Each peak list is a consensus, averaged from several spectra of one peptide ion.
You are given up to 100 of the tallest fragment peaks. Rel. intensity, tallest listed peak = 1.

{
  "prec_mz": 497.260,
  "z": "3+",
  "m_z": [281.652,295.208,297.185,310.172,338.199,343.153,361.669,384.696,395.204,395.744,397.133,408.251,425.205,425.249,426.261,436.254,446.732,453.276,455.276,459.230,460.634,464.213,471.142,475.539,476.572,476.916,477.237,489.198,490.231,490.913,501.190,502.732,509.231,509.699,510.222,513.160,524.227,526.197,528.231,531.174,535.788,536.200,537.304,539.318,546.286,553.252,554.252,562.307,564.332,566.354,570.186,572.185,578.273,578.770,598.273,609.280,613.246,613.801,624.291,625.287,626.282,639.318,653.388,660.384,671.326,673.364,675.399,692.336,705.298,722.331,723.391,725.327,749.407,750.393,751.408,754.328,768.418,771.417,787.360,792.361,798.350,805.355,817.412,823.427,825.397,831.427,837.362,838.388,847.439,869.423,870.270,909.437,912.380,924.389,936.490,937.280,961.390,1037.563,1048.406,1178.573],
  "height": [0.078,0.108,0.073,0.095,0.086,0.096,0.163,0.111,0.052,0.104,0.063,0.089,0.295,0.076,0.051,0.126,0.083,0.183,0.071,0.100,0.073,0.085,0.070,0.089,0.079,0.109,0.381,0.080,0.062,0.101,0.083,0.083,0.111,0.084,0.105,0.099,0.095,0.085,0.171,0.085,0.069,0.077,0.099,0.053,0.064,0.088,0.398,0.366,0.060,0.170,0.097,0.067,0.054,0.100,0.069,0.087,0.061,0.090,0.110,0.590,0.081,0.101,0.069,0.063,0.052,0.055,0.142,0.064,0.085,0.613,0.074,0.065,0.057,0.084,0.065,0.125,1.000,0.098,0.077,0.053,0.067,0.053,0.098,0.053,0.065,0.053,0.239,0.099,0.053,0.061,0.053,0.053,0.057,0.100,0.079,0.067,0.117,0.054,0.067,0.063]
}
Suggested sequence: KIPNLSDPAQ[Deamidated]YSR [high, 99%]
Modifications: deamidation on Q10 | Chemical formula: C65H104N18O22 | Matched intensity: 40% | Backbone bonds with an ion: 7 of 12 | Order not shown by the fragments: K1-N4, Y11-R13
Ions assigned:
425.205,y3
554.252,y4
625.287,y5
722.331,y6
361.669,y6^2
837.362,y7
924.389,y8
453.276,b4
566.354,b5
653.388,b6
768.418,b7
936.490,b9
705.298,y6-NH3
510.222,y9-H2O^2
436.254,b4-NH3
750.393,b7-H2O
751.408,b7-NH3
847.439,b8-H2O
624.291,internal PNLSDP
626.282,y5 iso1

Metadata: The sample originates from Zea mays. The spectra were recorded with CID fragmentation.